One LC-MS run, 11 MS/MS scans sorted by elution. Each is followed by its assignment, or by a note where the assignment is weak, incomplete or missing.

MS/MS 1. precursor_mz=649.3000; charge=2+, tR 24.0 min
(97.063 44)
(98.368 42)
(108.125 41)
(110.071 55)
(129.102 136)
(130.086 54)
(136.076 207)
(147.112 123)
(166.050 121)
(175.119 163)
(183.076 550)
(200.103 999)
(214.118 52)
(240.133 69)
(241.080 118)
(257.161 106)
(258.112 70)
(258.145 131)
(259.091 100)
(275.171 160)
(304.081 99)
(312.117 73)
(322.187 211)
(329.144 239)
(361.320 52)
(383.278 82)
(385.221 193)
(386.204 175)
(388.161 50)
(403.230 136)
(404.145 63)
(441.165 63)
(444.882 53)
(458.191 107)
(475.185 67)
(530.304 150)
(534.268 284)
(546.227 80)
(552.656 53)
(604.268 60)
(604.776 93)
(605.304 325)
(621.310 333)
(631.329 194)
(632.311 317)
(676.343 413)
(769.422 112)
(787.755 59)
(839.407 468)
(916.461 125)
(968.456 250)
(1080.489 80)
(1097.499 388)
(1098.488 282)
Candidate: AQEEYAAMQQK with an M+1 precursor
Posterior probability: 99%
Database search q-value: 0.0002
Observed mass: 1296.585 Da (M+1 peak)
Order not shown by the fragments: A1-Q2
Annotation: y1-H2O = 129.102; y1-NH3 = 130.086; Imm-Y = 136.076; y1 = 147.112; b2-NH3 = 183.076; b2 = 200.103; int EE-H2O = 241.080; y2-H2O = 257.161; y2-NH3 = 258.145; int EE = 259.091; y2 = 275.171; b3-NH3 = 312.117; b3 = 329.144; y3-H2O = 385.221; y3-NH3 = 386.204; int MQQ = 388.161; y3 = 403.230; b4-NH3 = 441.165; b4 = 458.191; y4 = 534.268; y10-H2O²⁺ = 604.268; y10-NH3²⁺ = 604.776; y5 = 605.304; y6 = 676.343; y7 = 839.407; y8 = 968.456; y9 = 1097.499

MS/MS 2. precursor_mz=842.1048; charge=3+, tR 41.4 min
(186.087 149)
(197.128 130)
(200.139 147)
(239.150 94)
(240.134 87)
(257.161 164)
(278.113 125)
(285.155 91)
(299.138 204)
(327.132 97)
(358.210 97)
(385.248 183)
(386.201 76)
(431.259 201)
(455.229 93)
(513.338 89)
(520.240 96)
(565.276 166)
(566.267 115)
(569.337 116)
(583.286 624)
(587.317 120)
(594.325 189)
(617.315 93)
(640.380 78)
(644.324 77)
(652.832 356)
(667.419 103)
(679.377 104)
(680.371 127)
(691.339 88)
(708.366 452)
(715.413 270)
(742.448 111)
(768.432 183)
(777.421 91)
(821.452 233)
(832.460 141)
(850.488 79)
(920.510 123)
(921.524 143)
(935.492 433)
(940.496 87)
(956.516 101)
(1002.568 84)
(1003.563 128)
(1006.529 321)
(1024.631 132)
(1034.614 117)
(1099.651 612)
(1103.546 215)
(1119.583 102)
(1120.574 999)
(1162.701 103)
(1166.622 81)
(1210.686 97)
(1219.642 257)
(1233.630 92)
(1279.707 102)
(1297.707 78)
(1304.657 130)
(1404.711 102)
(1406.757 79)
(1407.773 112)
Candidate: AKLQQAQSTYNAVNANINYGNIK with an M+1 precursor
Posterior probability: 99%
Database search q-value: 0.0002
Observed mass: 2523.293 Da (M+1 peak)
Order not shown by the fragments: A1-K2, L3-Q5, S8-T9, G20-K23
Annotation: int NA = 186.087; b2 = 200.139; int YN = 278.113; int NAV = 285.155; y4 = 431.259; b5 = 569.337; y5 = 594.325; b11²⁺ = 617.315; b6 = 640.380; b12-NH3²⁺ = 644.324; b12²⁺ = 652.832; y6-NH3 = 691.339; y6 = 708.366; b7 = 768.432; y7 = 821.452; y8 = 935.492; b9 = 956.516; y9 = 1006.529; y10-NH3 = 1103.546; b10 = 1119.583; y10 = 1120.574; y11 = 1219.642; b11 = 1233.630; b12 = 1304.657; y13 = 1404.711

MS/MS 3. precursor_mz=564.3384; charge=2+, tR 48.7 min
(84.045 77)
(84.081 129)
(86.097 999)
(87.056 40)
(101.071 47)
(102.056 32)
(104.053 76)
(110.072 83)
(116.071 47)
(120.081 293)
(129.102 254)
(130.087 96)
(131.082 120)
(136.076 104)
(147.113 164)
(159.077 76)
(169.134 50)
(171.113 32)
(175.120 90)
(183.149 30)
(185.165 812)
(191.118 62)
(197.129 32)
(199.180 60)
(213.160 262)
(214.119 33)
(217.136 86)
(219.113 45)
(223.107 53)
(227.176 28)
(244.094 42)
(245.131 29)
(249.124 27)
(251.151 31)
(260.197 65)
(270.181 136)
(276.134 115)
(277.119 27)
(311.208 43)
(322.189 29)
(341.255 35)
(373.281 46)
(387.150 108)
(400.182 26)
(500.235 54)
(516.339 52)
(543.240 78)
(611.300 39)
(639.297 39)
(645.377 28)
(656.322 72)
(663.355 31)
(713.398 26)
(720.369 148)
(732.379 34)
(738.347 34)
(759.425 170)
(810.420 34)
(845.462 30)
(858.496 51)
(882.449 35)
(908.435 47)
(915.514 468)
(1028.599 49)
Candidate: VLGVNEE[Methyl]IIK
Posterior probability: 85%
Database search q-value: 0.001
Observed mass: 1126.662 Da
Order not shown by the fragments: none
Annotation: Imm-E-H2O = 84.045; Imm-K-NH3 = 84.081; Imm-L/I = 86.097; Imm-N = 87.056; Imm-E = 102.056; y1-H2O = 129.102; y1-NH3 = 130.087; y1 = 147.113; int LG = 171.113; a2 = 185.165; int II-CO = 199.180; b2 = 213.160; int VN = 214.119; int II = 227.176; int NE = 244.094; y2 = 260.197; b3 = 270.181; y3 = 373.281; int NEE[Methyl] = 387.150; int GVNE = 400.182; int NEE[Methyl]I = 500.235; y4 = 516.339; y5 = 645.377; y6 = 759.425; y7 = 858.496; y8 = 915.514; y9 = 1028.599

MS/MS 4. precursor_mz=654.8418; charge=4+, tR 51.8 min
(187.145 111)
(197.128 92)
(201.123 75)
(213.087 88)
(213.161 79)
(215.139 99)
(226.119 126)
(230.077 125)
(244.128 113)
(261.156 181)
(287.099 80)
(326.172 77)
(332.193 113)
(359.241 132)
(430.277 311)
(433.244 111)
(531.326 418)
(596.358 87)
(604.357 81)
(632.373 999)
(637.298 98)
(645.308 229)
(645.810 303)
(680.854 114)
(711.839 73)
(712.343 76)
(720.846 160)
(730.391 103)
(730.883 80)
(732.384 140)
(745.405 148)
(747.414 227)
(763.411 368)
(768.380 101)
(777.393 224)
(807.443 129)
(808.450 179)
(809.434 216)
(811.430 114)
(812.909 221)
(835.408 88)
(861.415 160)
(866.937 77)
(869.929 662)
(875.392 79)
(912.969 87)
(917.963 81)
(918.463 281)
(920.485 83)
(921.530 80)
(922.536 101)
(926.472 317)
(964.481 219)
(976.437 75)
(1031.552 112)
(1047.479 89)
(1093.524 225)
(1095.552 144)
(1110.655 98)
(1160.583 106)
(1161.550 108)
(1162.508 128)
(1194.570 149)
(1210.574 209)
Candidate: KATNGPIEAGYNHSIANIMTTAALR with an M+2 precursor
Posterior probability: 90%
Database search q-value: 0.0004
Observed mass: 2615.338 Da (M+2 peak)
Order not shown by the fragments: K1-E8, G10-S14, A23-R25
Annotation: int SI = 201.123; int TAA-H2O = 226.119; int TAA = 244.128; y3 = 359.241; y4 = 430.277; y5 = 531.326; y6 = 632.373; b14-H2O²⁺ = 711.839; b14-H2O²⁺+i = 712.343; b14²⁺ = 720.846; y7-H2O = 745.405; y7 = 763.411; b15-H2O²⁺ = 768.380; b15²⁺ = 777.393; b8 = 811.430; b16²⁺ = 812.909; b17-NH3²⁺ = 861.415; y16²⁺ = 866.937; b17²⁺ = 869.929; b18-NH3²⁺ = 917.963; b18-NH3²⁺+i = 918.463; b18²⁺ = 926.472

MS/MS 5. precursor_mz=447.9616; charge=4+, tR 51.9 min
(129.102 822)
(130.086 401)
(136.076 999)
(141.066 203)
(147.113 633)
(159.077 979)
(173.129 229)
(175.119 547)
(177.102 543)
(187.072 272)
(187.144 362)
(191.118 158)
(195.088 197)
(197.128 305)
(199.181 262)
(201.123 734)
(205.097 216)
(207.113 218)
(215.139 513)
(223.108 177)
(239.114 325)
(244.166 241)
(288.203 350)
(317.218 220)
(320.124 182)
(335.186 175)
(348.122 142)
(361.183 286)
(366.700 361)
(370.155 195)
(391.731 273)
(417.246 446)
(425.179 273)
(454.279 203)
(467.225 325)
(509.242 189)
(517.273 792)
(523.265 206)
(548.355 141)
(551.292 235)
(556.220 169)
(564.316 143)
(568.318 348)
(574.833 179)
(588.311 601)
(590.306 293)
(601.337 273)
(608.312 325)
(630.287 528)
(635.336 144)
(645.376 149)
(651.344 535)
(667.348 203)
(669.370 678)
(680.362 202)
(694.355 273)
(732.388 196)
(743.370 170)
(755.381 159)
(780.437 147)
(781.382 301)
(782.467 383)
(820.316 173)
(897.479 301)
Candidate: DATHMMGFDLTNHGLK with an M+1 precursor
Posterior probability: 99%
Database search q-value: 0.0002
Observed mass: 1787.817 Da (M+1 peak)
Order not shown by the fragments: D1-A2, T3-H4, G7-F8, G14-L15
Annotation: y1-H2O = 129.102; y1-NH3 = 130.086; y1 = 147.113; a2 = 159.077; b2 = 187.072; y3 = 317.218; int GFD = 320.124; y6²⁺ = 335.186; int THM = 370.155; y7²⁺ = 391.731; b4 = 425.179; y4 = 454.279; y10²⁺ = 551.292; b5 = 556.220; y5 = 568.318; y6 = 669.370; y8 = 897.479

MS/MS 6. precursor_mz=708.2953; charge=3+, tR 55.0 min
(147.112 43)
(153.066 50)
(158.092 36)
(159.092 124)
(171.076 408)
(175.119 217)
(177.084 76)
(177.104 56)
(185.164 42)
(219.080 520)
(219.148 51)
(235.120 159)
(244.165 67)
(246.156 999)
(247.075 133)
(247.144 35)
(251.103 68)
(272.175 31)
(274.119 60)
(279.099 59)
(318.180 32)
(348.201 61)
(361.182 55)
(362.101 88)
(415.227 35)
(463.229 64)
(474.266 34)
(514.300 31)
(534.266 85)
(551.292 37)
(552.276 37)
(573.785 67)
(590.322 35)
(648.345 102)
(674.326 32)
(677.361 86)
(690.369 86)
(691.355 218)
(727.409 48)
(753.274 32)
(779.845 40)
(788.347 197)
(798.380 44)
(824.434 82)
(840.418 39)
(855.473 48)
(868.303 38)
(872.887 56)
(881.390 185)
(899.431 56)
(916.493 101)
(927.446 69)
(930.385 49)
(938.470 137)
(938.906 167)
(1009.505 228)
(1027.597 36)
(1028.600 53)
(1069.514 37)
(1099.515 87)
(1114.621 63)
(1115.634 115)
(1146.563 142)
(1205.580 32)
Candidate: DMDWN[Ammonia-loss]GSGMHANFSNSTLR
Posterior probability: 70%
Observed mass: 2121.864 Da
Annotation: y1-NH3 = 158.092; Imm-W = 159.092; y1 = 175.119; a2 = 219.080; b2 = 247.075; b3 = 362.101; y10²⁺ = 573.785; y5 = 590.322; y6 = 677.361; y15-NH3²⁺ = 779.845; y15²⁺ = 788.347; y7 = 824.434; y16-NH3²⁺ = 872.887; y16²⁺ = 881.390; y17-NH3²⁺ = 930.385; y8 = 938.470; y17²⁺ = 938.906; y9 = 1009.505; y10 = 1146.563

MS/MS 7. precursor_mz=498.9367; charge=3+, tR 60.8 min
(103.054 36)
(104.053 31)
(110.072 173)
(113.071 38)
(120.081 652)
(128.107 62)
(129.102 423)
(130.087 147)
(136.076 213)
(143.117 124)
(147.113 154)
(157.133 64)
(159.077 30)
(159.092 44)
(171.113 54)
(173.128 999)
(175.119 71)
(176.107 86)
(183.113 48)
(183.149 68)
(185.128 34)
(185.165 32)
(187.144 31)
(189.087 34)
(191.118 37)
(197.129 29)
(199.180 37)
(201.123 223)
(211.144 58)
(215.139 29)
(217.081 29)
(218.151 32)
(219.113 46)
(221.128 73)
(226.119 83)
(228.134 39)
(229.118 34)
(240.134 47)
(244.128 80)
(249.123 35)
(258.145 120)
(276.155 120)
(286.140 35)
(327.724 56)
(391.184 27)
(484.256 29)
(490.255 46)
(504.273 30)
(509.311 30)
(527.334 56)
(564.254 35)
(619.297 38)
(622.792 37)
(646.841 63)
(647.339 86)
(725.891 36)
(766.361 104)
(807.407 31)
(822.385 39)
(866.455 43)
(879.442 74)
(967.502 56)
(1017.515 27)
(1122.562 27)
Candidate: SIGIDKIFEVDEK with an M+2 precursor
Posterior probability: 99%
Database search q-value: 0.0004
Source protein: ribonucleoside-diphosphate reductase (CJ263_16460, A0A223VA00)
Observed mass: 1493.788 Da (M+2 peak)
Order not shown by the fragments: S1-I2
Annotation: Imm-F = 120.081; y1-H2O = 129.102; y1-NH3 = 130.087; int IG-CO = 143.117; y1 = 147.113; int IG = 171.113; a2 = 173.128; b2-H2O = 183.113; b2 = 201.123; int ID = 229.118; b3-H2O = 240.134; int DK = 244.128; b3 = 258.145; y2 = 276.155; int GID = 286.140; y3 = 391.184; y4 = 490.255; y8²⁺ = 504.273; y5 = 619.297; y11²⁺ = 646.841; y11²⁺+i = 647.339; y6 = 766.361; y7 = 879.442; y9 = 1122.562

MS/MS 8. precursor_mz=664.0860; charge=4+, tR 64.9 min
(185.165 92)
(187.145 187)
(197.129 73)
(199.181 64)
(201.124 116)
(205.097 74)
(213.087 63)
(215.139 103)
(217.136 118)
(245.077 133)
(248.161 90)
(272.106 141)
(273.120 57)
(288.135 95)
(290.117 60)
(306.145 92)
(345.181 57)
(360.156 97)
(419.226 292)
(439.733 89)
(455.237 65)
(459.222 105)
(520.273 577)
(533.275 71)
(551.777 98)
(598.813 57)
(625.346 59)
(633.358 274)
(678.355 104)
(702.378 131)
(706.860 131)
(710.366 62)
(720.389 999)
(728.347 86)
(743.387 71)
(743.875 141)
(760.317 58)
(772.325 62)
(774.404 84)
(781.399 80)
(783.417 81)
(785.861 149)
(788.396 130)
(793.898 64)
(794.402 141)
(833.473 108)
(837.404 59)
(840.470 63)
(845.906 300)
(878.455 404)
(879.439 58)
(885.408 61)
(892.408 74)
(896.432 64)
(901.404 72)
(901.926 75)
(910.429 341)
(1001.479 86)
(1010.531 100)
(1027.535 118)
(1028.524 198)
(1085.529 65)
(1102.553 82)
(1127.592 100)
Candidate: TDKNFTVLHALDGYDEISLTGNTK with an M+1 precursor
Posterior probability: 99%
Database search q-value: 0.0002
Source protein: Anthranilate phosphoribosyltransferase (trpD, A0A1H4J8H4)
Observed mass: 2652.315 Da (M+1 peak)
Order not shown by the fragments: T1-K3, F5-A10, L11-D12, G21-N22, T23-K24
Annotation: int LT-CO = 187.145; int LT-H2O = 197.129; int TV = 201.124; int LT = 215.139; int DE = 245.077; y2 = 248.161; int TGN = 273.120; b3 = 345.181; y4 = 419.226; b4 = 459.222; y5 = 520.273; y6 = 633.358; b12²⁺ = 678.355; y7-H2O = 702.378; b13²⁺ = 706.860; y7 = 720.389; b14²⁺ = 788.396; y8 = 833.473; b15-NH3²⁺ = 837.404; b15²⁺ = 845.906; b16-NH3²⁺ = 901.926; b16²⁺ = 910.429; b18-H2O²⁺ = 1001.479; b10 = 1127.592

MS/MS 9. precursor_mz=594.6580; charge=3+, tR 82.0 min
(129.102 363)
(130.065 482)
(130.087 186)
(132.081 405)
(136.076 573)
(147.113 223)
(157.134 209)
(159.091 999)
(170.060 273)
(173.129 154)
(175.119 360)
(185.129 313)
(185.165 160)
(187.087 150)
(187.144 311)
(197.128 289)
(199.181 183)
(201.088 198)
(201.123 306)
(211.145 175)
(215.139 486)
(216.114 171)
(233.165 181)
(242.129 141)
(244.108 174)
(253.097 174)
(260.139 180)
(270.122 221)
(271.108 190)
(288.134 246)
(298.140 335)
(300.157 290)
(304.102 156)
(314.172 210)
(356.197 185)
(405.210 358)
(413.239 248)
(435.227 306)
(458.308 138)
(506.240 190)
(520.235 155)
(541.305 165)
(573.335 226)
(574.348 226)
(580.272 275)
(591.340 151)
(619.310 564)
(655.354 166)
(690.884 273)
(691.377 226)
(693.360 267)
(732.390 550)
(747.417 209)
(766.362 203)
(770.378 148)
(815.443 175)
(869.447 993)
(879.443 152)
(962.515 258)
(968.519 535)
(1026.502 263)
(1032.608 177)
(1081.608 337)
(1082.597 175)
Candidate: WTIAEVLVHLVDTER with an M+1 precursor
Posterior probability: 99%
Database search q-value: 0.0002
Observed mass: 1780.952 Da (M+1 peak)
Order not shown by the fragments: W1-T2, E5-V6, T13-E14
Annotation: Imm-W = 159.091; y1 = 175.119; a2 = 260.139; b2-H2O = 270.122; b2 = 288.134; int AEV = 300.157; int IAE = 314.172; y3 = 405.210; int IAEV = 413.239; y7²⁺ = 435.227; y4 = 520.235; y9²⁺ = 541.305; y5 = 619.310; y11²⁺ = 655.354; y12²⁺ = 690.884; y6 = 732.390; y13²⁺ = 747.417; y7 = 869.447; y8 = 968.519; y9 = 1081.608

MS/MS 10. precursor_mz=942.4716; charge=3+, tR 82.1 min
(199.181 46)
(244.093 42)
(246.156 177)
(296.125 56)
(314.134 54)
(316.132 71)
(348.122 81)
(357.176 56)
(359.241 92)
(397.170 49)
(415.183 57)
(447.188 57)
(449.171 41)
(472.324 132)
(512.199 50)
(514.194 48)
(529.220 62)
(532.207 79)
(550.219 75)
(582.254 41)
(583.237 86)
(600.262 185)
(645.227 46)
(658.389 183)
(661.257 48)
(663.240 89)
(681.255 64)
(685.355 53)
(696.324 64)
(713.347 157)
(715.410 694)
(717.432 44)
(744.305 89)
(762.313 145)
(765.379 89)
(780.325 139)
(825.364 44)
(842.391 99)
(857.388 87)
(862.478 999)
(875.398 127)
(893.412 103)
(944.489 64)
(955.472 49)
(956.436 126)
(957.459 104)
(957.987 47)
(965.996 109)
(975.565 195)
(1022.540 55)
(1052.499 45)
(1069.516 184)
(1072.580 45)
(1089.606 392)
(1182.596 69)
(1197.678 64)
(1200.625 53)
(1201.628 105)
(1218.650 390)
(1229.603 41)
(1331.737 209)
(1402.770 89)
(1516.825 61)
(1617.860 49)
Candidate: TTMTDMVLPSETNALQ[Deamidated]NLFGGELLAR with an M+2 precursor
Posterior probability: 90%
Observed mass: 2824.393 Da (M+2 peak)
Order not shown by the fragments: T1-D5, P9-E11, G21-E22, A25-R26
Annotation: int Q[Deamidated]N = 244.093; y2 = 246.156; int PSE-H2O = 296.125; int PSE = 314.134; b3-H2O = 316.132; int MTD = 348.122; int LQ[Deamidated]N = 357.176; y3 = 359.241; int PSET = 415.183; int TDMV = 447.188; int TMTD = 449.171; y4 = 472.324; b5-H2O = 532.207; b5 = 550.219; int PSETNA = 600.262; y6 = 658.389; b6 = 681.255; y7 = 715.410; b7-H2O = 762.313; b7 = 780.325; y8 = 862.478; b8-H2O = 875.398; b8 = 893.412; y18²⁺ = 965.996; y9 = 975.565; y19²⁺ = 1022.540; y10-NH3 = 1072.580; y10 = 1089.606; y11-NH3 = 1201.628; y11 = 1218.650; y12 = 1331.737; y13 = 1402.770; y14 = 1516.825; y15 = 1617.860

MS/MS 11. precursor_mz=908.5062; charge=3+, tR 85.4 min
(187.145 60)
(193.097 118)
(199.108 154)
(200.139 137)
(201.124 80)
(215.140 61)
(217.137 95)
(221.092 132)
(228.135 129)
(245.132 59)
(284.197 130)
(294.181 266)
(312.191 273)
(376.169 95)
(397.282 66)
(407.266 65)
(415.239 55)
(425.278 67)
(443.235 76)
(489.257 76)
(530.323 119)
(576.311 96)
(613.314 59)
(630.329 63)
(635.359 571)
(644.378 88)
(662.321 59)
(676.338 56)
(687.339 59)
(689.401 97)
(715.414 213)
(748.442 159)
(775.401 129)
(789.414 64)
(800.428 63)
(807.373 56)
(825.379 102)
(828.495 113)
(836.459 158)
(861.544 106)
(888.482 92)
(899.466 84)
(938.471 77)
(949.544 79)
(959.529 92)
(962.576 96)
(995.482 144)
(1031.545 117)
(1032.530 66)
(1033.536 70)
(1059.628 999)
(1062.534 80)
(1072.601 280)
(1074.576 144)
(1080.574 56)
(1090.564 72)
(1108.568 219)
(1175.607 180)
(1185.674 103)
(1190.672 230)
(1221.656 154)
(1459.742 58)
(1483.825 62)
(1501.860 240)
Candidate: GYIGGDYVLGIIPTIMPTLLPMFLK with an M+1 precursor
Posterior probability: 98%
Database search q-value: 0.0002
Observed mass: 2722.497 Da (M+1 peak)
Order not shown by the fragments: G1-Y2, I3-V8, P13-I15, T18-L19, P21-M22, F23-K25
Annotation: int TI-CO = 187.145; a2 = 193.097; int PT = 199.108; int TI = 215.140; int IM-CO = 217.137; b2 = 221.092; int IGG = 228.135; int IM = 245.132; int LGI = 284.197; int IPT-H2O = 294.181; int IPT = 312.191; int PMF = 376.169; int LGII = 397.282; y3 = 407.266; int IIPT = 425.278; int PTIM = 443.235; int LPMF = 489.257; y9²⁺ = 530.323; y5 = 635.359; y6 = 748.442; b8-H2O = 807.373; b8 = 825.379; b9 = 938.471; y8 = 962.576; b10 = 995.482; y9 = 1059.628; a11 = 1080.574; b11-H2O = 1090.564; b11 = 1108.568; y10 = 1190.672; b12 = 1221.656; y13-H2O = 1483.825; y13 = 1501.860

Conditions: The biological material was derived from Maribacter sp. MAR_2009_72. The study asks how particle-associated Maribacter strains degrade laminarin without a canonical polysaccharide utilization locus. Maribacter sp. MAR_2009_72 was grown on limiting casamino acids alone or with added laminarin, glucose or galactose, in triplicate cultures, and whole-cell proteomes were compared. Cells pelleted, bead-beating lysis, short SDS-PAGE run, in-gel trypsin digestion, C18 desalting; EASY-nLC 1200 with self-packed C18 column, 85 min gradient, Q Exactive HF data-dependent top 15 acquisition, label-free quantification. Conditions of this sample: strain: MAR_2009_72 (DSM 29384); material: cells; medium: HaHa_100V with 0.3 g/L casamino acids; treatment: galactose; dose: 2 g/L; time: harvest at OD600 0.25. The proteins were cleaved with trypsin. Acquisition details: instrument Q Exactive HF, fragmentation HCD.